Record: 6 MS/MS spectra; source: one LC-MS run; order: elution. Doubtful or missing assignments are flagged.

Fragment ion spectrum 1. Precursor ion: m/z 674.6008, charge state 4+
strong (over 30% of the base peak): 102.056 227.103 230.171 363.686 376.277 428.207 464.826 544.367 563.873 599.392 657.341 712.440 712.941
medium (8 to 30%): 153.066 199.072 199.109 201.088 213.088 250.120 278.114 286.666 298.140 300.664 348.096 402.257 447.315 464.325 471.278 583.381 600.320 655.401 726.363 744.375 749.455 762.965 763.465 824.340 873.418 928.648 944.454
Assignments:
y_1: 376.277
y_2: 447.315
y_3: 544.367
y_6++: 563.873
y_7++: 599.392
y_9++: 712.440
y_10++: 762.965
b_2: 402.257
y_4-NH3: 655.401
b_3-H3PO4: 471.278
b_4-H3PO4: 600.320
b_5-H3PO4: 657.341
b_6-H3PO4: 744.375
b_6-H2O: 824.340
b_7-H3PO4: 873.418
b_8-H3PO4: 944.454
int. TP: 199.109
int. EA: 201.088
int. PE: 227.103
int. PEA: 298.140
int. PK(+229.16)Q: 583.381
immonium E: 102.056
intact tag: 230.171
y_9++ 13C: 712.941
y_10++ 13C: 763.465
Peptide call: (+229.16)-TAS(+79.97)EGSEAETPEAPK(+229.16)QPAK(+229.16)
Est. probability: 95%

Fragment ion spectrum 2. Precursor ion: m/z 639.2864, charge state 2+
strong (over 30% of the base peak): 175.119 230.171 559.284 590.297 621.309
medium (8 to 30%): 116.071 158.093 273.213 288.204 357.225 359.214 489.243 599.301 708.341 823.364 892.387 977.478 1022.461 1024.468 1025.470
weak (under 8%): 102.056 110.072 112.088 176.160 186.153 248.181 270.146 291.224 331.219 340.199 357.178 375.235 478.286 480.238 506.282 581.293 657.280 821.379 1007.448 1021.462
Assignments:
y_1: 175.119
y_2: 288.204
b_1: 359.214
b_2: 506.282
b_3: 621.309
b_4: 708.341
b_5: 823.364
y_1-NH3: 158.093
y_3-H3PO4: 357.225
y_5-H3PO4: 559.284
y_7-H3PO4: 821.379
b_6-H3PO4: 892.387
a_1: 331.219
a_2: 478.286
precursor-H3PO4++: 590.297
immonium E: 102.056
immonium R-NH3: 112.088
intact tag: 230.171
Peptide call: (+229.16)-EFDSDS(+79.97)LR
Est. probability: 98%

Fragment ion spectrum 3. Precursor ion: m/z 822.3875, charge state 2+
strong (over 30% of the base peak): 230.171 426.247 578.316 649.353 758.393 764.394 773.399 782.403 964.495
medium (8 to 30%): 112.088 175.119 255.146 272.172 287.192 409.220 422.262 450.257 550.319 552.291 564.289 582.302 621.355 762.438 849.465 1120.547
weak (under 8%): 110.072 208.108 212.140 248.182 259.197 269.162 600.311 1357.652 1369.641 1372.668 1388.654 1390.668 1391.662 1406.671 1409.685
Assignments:
y_1: 175.119
y_2: 272.172
y_4: 426.247
b_1: 287.192
b_2: 450.257
b_3: 578.316
b_4: 649.353
b_5: 762.438
b_6: 849.465
b_7: 964.495
y_2-NH3: 255.146
y_4-NH3: 409.220
y_6-H3PO4: 582.302
b_9-H3PO4: 1120.547
a_1: 259.197
a_2: 422.262
a_3: 550.319
a_4: 621.355
precursor-H3PO4++: 773.399
immonium R-NH3: 112.088
intact tag: 230.171
Peptide call: (+229.16)-GYQALSDSS(+79.97)PGPR
Est. probability: 90%
Close rivals: (+229.16)-GYQALSDS(+79.97)SPGPR [10%]
The peaks do not settle the modification site.

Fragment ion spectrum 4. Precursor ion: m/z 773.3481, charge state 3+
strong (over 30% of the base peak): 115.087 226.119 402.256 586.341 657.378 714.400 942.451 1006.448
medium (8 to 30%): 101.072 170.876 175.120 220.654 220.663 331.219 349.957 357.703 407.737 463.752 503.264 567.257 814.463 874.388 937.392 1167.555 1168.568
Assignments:
y_1: 175.120
y_5: 567.257
b_1: 331.219
b_2: 402.256
b_4: 586.341
b_5: 657.378
b_6: 714.400
y_9-H3PO4: 1006.448
int. QP: 226.119
immonium Q: 101.072
Peptide call: (+229.16)-TAPSAGM(+15.99)QPQPS(+79.97)LC(+57.02)SSAM(+15.99)R
Est. probability: 75%
Close rivals: (+229.16)-TAPSAGM(+15.99)QPQPSLC(+57.02)S(+79.97)SAM(+15.99)R [5%]; (+229.16)-TAPSAGM(+15.99)QPQPSLC(+57.02)SS(+79.97)AM(+15.99)R [5%]
The peaks do not settle the modification site.

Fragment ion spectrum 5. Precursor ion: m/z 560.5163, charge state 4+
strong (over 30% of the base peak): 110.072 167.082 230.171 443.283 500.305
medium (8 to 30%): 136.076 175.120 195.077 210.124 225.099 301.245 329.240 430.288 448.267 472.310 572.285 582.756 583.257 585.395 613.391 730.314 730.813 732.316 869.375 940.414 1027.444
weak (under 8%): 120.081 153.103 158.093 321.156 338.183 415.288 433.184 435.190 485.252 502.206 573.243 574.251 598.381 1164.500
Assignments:
y_1: 175.120
y_2: 338.183
y_3: 485.252
y_4: 572.285
y_5: 732.316
y_6: 869.375
y_6++: 435.190
y_7: 940.414
y_8: 1027.444
y_9: 1164.500
y_9++: 582.756
b_1: 329.240
b_2: 443.283
b_3: 500.305
b_4: 613.391
y_1-NH3: 158.093
y_2-NH3: 321.156
a_1: 301.245
a_2: 415.288
a_3: 472.310
a_4: 585.395
int. HS: 225.099
immonium H: 110.072
immonium F: 120.081
immonium Y: 136.076
intact tag: 230.171
y_9++ 13C: 583.257
Peptide call: (+229.16)-VNGLPS(+79.97)PTHSAHC(+57.02)SFYR
Est. probability: 85%
Close rivals: (+229.16)-VNGLPSPT(+79.97)HSAHC(+57.02)SFYR [10%]
The peaks do not settle the modification site.

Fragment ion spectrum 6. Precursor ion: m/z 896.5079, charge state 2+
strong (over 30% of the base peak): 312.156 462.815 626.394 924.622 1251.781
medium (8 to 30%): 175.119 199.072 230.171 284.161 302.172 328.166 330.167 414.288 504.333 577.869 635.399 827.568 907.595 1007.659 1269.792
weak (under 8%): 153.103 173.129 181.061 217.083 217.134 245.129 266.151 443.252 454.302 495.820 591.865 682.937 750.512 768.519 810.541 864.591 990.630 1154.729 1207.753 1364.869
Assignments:
y_1: 175.119
y_5: 827.568
y_6: 924.622
y_6++: 462.815
b_2: 217.083
b_3: 330.167
b_4: 443.252
y_5-NH3: 810.541
y_6-NH3: 907.595
y_6-NH3++: 454.302
y_7-H3PO4: 1007.659
y_7-H3PO4++: 504.333
y_8-H3PO4: 1154.729
y_8-H3PO4++: 577.869
y_9-H3PO4: 1251.781
y_9-H3PO4++: 626.394
y_10-H3PO4: 1364.869
y_10-H3PO4++: 682.937
b_2-H2O: 199.072
b_3-H2O: 312.156
a_3: 302.172
int. PF-CO: 217.134
int. PF: 245.129
int. PPVVK(+229.16): 750.512
intact tag: 230.171
Peptide call: (+42.01)-SSILPFT(+79.97)PPVVK(+229.16)R
Est. probability: 99%

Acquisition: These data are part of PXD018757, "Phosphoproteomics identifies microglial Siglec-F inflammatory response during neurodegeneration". The sample was prepared from Mus musculus. Recorded for this sample: method: TMT labelled, phosphopeptide enrichment, LC-MS/MS. Enzymatic digestion was performed using trypsin. Fragmented by HCD.